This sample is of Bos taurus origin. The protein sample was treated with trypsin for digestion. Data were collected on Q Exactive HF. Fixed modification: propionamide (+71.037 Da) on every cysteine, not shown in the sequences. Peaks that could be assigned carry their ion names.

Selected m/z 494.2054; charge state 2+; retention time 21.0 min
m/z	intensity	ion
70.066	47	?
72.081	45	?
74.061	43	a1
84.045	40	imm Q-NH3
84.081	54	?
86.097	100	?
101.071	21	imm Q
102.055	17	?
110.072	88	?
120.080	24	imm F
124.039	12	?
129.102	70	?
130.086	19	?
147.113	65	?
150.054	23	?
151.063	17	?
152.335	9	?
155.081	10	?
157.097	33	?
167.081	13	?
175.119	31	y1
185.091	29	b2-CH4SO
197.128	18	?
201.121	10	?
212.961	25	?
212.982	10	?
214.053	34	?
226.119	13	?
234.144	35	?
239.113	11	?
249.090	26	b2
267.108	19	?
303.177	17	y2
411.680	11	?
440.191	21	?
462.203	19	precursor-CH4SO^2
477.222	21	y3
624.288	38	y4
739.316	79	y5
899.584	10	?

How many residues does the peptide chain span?
Residue count: 7.

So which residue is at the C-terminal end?
Arginine [R].

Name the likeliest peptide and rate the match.
TM(+15.99)DFCQR (confidence 0.99)